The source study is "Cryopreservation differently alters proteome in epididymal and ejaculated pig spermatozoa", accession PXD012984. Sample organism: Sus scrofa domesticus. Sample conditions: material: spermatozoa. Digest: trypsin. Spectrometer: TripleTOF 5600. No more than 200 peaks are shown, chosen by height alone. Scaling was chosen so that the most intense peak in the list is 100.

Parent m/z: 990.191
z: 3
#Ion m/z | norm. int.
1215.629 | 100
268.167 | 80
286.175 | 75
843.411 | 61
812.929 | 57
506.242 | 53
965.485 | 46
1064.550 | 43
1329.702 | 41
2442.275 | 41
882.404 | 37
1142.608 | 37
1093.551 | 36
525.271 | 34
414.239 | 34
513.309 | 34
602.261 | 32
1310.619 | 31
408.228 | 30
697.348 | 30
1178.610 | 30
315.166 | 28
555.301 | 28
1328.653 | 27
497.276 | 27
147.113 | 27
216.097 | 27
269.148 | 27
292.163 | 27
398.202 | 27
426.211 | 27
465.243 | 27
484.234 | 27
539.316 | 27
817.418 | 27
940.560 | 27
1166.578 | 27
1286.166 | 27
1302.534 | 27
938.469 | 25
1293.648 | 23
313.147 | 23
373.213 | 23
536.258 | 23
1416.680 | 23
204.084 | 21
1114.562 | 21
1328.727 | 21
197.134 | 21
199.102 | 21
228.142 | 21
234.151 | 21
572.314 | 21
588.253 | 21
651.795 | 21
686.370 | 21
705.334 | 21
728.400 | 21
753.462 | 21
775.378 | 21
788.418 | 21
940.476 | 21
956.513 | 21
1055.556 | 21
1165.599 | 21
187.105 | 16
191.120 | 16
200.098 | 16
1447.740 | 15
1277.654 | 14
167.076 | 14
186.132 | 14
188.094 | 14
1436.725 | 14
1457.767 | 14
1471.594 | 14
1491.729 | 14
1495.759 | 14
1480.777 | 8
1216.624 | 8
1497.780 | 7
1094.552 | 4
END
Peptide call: ITALQSAGVVVSMSPAQLGTTIYKEFEK (probable, 90%)
PTMs: none; Share of listed intensity explained: 35%; Precursor neutral mass: 2967.551 Da; Stretches of unproven order: I1-A3, L4-Q5, S6-A7, G8-V9, S12-S14, P15-Q17, G19-T21, Y23-E27
Assignments:
y10 1215.63
b3-H2O 268.17
b3 286.18
y6 843.41
y14²⁺ 812.93
y17²⁺ 965.49
y19²⁺ 1064.55
y23 2442.28
y21²⁺ 1142.61
int. TALQ 414.24
int. SAGV 315.17
y1 147.11
int. SAG 216.10
b10 940.56
y11 1328.73
y7 956.51
y19-H2O²⁺ 1055.56
b16-NH3 1495.76
y10 13C 1216.62